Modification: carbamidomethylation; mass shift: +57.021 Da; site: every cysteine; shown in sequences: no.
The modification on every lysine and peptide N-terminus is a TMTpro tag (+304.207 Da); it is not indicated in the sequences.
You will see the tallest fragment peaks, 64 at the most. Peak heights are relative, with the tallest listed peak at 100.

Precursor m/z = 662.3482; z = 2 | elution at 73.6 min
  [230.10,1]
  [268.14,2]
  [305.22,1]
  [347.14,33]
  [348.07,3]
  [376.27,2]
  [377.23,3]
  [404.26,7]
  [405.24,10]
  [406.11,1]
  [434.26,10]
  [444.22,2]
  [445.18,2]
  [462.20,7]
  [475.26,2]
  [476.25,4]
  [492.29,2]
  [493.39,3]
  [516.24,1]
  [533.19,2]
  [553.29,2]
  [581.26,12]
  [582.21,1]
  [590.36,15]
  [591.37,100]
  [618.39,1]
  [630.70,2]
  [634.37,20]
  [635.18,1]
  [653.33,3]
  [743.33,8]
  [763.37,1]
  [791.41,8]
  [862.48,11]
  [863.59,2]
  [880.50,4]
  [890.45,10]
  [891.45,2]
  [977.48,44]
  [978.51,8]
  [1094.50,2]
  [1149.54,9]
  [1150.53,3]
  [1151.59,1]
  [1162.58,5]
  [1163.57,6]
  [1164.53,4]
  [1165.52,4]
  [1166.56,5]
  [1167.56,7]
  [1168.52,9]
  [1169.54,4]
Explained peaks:
  347.14 y3+ +GDR
  462.20 y4+ +N[Deamidated]
  743.33 y7+ +PIA
  890.45 y8+ +F
  434.26 b1+ +E
  581.26 b2+ +F
  791.41 b4+ +PI
  862.48 b5+ +A
  977.48 b6+ +N[Deamidated]
  1149.54 b8+ +GD
  553.29 a2+
  653.33 prec-H2O++
  582.21 b2+ 13C
  863.59 b5+ 13C
  891.45 y8+ 13C
  978.51 b6+ 13C
  1150.53 b8+ 13C
Peptide candidates:
  EFPIAN[Deamidated]GDR (prob. 99%)
Chemical formula: C52[13C]7H91N13[15N]2O19
Calculated monoisotopic mass: 1322.6791 Da
Mass error: +2.1 ppm
Explained intensity: 42%
Backbone bonds with an ion: 6 of 8
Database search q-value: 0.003
From protein: Carbonic anhydrase 2 (Ca2, P27139)
Position in protein: 19-27
Taxon: Rattus norvegicus

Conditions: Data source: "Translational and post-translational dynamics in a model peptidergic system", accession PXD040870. Sample origin: Rattus norvegicus. Proteome and phosphoproteome of rat supraoptic nucleus (neuronal cell bodies) and neurointermediate lobe (axonal terminals) were compared between control rats and rats water-deprived for 48 hours. Samples were TMTpro 16-plex labelled, pooled and fractionated by high pH reversed-phase chromatography before LC-MS/MS. Recorded for this sample: strain: Sprague Dawley; material: supraoptic nucleus (neuronal cell bodies); group: treatments mixed within TMT plex: control and 48 h water deprivation; fraction: 13. Proteolysis: trypsin. Instrument and fragmentation method: Orbitrap Fusion Lumos, CID. Fragments were measured at unit resolution, so match them within 0.5 m/z.